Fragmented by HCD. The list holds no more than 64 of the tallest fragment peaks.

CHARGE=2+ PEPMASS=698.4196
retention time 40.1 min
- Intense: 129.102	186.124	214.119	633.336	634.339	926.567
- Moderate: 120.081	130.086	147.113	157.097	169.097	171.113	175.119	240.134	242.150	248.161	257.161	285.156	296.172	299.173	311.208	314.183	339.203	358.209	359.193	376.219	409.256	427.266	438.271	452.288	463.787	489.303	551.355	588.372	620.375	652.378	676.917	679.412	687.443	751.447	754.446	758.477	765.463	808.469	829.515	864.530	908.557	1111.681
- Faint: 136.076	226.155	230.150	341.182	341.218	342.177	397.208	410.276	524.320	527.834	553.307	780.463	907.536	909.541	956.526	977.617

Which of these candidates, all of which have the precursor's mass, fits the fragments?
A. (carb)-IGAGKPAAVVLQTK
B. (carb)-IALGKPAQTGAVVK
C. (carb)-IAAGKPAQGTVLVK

Answer: A

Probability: 99%
Explained peaks: 129.102 [a1] | 130.086 [y1-NH3] | 147.113 [y1] | 157.097 [b1] | 169.097 [internal-PA] | 171.113 [internal-AV] | 186.124 [a2] | 214.119 [b2] | 226.155 [internal-KP] | 230.150 [y2-H2O] | 240.134 [internal-PAA] | 242.150 [internal-LQ] | 248.161 [y2] | 257.161 [a3] | 285.156 [b3] | 314.183 [a4] | 339.203 [internal-PAAV] | 341.218 [internal-VLQ] | 342.177 [b4] | 358.209 [y3-H2O] | 359.193 [y3-NH3] | 376.219 [y3] | 438.271 [internal-PAAVV] | 463.787 [y9++] | 489.303 [y4] | 527.834 [y10++] | 551.355 [internal-PAAVVL] | 588.372 [y5] | 620.375 [y13++] | 687.443 [y6] | 758.477 [y7] | 808.469 [b9] | 829.515 [y8] | 907.536 [b10] | 908.557 [y9-H2O] | 909.541 [y9-NH3] | 926.567 [y9] | 1111.681 [y11]